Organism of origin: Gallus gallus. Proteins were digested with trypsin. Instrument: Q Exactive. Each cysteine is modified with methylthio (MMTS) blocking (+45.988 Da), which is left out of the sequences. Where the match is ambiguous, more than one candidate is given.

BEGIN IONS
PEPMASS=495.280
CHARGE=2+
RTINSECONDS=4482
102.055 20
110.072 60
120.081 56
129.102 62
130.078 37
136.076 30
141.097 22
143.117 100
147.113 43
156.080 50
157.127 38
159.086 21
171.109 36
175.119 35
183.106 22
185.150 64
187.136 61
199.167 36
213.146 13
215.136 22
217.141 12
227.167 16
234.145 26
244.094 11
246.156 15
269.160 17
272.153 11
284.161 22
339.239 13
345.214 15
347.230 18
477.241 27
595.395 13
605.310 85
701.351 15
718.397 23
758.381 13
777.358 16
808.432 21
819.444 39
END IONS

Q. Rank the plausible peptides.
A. GLTIEELSK (99%)

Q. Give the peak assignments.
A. 102.06 imm E, 129.10 y1-H2O, 143.12 a2, 147.11 y1, 171.11 b2, 234.15 y2, 347.23 y3, 605.31 y5, 718.40 y6, 819.44 y7

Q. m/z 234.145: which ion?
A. m/z 234.145 is assigned as y2, that is, the last 2 residues (SK), charge 1+.

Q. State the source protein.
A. Large ribosomal subunit protein mL42 (MRPL42, F1NWY7), residues 110 to 118.

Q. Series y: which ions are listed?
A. y1, y2, y3, y5, y6 and y7.

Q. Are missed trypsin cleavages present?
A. Count: 0.